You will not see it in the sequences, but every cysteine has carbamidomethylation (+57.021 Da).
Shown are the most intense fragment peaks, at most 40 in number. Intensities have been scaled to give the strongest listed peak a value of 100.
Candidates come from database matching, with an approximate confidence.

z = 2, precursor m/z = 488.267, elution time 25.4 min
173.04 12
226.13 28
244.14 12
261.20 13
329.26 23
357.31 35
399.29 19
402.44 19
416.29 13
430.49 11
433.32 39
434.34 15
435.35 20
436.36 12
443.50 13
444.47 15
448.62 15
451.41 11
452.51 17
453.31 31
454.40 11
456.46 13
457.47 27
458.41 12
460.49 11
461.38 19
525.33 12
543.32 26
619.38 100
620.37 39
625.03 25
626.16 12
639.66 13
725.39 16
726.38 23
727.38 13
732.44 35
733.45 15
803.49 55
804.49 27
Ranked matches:
#1 ATALWTANK (99%)
Formula: C44H70N12O13
Intensity explained: 59%
Cleavages seen: 5 of 8
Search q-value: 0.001
Peaks accounted for:
b2 173.04
b3-H2O 226.13
b3 244.14
y2 261.20
a4 329.26
b4 357.31
y7^2 402.44
y4-NH3 416.29
y4 433.32
y4 M+1 434.34
b5-H2O 525.33
b5 543.32
y5 619.38
y5 M+1 620.37
y6 732.44
y6 M+1 733.45
y7 803.49
y7 M+1 804.49

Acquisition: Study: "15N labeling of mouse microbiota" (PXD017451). The sample: organism: Mus musculus gut microbiota; material: stool; treatment: 15N-labelled diet; mixture: labelled sample plus unlabelled day 0 reference. The digestion used trypsin. Fragmentation was carried out by CID, with LTQ Orbitrap Elite as the instrument. Fragment m/z values are accurate only to about 0.5.